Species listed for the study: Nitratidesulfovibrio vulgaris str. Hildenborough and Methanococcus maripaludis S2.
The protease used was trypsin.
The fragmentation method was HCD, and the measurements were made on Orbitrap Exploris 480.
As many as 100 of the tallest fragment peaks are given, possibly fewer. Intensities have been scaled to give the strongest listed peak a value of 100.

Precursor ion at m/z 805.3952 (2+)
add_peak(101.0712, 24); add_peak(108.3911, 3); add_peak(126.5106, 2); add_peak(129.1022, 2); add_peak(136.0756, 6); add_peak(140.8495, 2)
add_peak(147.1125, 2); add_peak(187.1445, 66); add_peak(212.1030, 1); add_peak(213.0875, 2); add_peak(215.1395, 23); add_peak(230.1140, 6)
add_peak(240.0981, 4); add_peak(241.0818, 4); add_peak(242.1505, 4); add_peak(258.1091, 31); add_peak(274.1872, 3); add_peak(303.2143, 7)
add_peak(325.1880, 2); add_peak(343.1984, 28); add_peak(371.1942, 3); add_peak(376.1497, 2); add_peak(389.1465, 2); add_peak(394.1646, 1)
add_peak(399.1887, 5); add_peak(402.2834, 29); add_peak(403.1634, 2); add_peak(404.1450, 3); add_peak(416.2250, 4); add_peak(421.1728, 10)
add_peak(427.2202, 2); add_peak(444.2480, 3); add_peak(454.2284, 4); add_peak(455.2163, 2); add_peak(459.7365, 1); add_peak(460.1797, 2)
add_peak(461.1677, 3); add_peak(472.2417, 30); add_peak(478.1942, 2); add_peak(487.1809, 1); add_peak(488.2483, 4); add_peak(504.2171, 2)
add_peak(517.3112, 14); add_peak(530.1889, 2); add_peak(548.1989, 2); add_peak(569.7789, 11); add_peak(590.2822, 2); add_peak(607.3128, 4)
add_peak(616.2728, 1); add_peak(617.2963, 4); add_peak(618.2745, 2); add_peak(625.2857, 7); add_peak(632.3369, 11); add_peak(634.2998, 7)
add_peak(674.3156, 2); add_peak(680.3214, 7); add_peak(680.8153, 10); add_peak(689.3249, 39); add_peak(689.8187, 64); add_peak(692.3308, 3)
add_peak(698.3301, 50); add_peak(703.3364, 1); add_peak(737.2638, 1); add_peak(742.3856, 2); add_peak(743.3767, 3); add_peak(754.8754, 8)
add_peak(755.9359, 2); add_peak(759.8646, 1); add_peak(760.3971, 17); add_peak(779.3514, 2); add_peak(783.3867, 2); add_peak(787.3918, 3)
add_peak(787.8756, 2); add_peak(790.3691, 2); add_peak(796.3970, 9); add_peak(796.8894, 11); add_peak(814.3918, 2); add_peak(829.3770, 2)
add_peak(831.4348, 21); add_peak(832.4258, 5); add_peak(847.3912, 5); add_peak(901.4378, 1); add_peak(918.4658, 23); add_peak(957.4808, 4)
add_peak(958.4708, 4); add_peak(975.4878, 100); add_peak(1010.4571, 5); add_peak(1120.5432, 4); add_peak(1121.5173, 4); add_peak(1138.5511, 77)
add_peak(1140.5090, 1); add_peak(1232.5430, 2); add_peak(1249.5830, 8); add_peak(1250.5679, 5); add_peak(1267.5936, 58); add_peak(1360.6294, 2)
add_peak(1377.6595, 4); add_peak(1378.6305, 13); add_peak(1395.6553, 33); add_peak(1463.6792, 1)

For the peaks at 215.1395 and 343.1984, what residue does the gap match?
Spacing 128.0589 -> glutamine (Q), residue mass 128.0586.

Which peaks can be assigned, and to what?
147.1125,y1 +K
303.2143,y2 +R
402.2834,y3 +V
517.3112,y4 +D
632.3369,y5 +D
760.3971,y6 +Q
831.4348,y7 +A
416.2250,y7^2+
918.4658,y8 +S
459.7365,y8^2+
975.4878,y9 +G
488.2483,y9^2+
1138.5511,y10 +Y
569.7789,y10^2+
1267.5936,y11 +E
634.2998,y11^2+
1395.6553,y12 +Q
698.3301,y12^2+
754.8754,y13^2+ +I
215.1395,b2 +TI
343.1984,b3 +Q
472.2417,b4 +E
692.3308,b6 +YG
779.3514,b7 +S
1463.6792,b13
129.1022,y1-18
742.3856,y6-18
743.3767,y6-17
901.4378,y8-17
957.4808,y9-18
1120.5432,y10-18
1121.5173,y10-17
1249.5830,y11-18
1250.5679,y11-17
1378.6305,y12-17
689.3249,y12-18^2+
689.8187,y12-17^2+
325.1880,b3-18
454.2284,b4-18
455.2163,b4-17
617.2963,b5-18
618.2745,b5-17
674.3156,b6-18
187.1445,a2
444.2480,a4
796.3970,p-18^2+
796.8894,p-17^2+
230.1140,int QE-28
240.0981,int QE-18
242.1505,int IQ
258.1091,int QE
371.1942,int IQE
403.1634,int QEY-18
421.1728,int QEY
478.1942,int QEYG
101.0712,immonium Q
136.0756,immonium Y

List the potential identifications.
TIQEYGSAQDDVRK
Certainty: high
Could also be: none found

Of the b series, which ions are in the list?
b2, b3, b4, b6, b7 and b13.

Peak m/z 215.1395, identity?
Identity of m/z 215.1395: b2 - the first 2 residues (TI), charge 1+.

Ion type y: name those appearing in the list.
y1, y2, y3, y4, y5, y6, y7, y8, y9, y10, y11, y12 and y13.

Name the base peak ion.
That peak, m/z 975.4878, is y9: the last 9 residues (GSAQDDVRK), charge 1+.